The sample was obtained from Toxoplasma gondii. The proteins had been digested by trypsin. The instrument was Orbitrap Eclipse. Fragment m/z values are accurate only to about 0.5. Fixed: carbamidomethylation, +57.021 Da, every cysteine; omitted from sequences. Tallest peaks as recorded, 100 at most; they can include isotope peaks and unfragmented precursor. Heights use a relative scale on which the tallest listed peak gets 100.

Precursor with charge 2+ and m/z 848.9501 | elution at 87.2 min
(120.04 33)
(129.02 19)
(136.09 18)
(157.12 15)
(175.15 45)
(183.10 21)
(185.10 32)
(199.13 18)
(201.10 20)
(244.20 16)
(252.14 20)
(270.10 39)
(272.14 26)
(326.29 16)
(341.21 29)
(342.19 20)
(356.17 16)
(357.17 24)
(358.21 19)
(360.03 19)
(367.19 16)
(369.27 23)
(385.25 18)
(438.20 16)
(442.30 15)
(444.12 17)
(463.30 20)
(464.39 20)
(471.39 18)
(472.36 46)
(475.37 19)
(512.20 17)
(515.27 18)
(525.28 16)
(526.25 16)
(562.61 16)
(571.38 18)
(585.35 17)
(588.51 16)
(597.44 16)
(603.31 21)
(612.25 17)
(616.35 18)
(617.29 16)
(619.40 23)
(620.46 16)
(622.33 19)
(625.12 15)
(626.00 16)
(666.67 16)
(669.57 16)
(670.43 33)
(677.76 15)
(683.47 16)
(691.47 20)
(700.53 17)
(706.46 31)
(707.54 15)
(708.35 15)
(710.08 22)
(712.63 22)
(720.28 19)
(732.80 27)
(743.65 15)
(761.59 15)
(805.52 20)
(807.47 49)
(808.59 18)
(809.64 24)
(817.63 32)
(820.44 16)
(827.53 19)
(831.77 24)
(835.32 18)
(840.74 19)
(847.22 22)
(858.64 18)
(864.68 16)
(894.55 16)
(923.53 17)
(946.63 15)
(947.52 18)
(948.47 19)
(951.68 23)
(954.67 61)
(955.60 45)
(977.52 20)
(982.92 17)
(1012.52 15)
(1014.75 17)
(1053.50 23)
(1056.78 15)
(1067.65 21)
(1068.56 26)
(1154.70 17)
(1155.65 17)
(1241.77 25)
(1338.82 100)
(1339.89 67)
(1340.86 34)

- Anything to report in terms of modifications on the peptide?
  No, there is none to report.

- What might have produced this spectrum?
  LSSAPSSIFTSFPSLR
Reliability: 99%
Not ruled out: n/a

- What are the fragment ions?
  120.04 immonium F, 157.12 y1-H2O, 175.15 y1, 183.10 b2-H2O, 201.10 b2, 341.21 b4-H2O, 472.36 y4, 515.27 a6, 525.28 b6-H2O, 619.40 y5, 706.46 y6, 707.54 y6 iso1, 807.47 y7, 808.59 y7 iso1, 954.67 y8, 955.60 y8 iso1, 1067.65 y9, 1154.70 y10, 1241.77 y11, 1338.82 y12, 1339.89 y12 iso1

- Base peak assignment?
  Assignment for m/z 1338.82: y12, i.e. the last 12 residues (PSSIFTSFPSLR), charge 1+.

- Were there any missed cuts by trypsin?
  None present.

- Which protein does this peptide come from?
  Uncharacterized protein (TGME49_283520, S8GGK4), residues 909 to 924.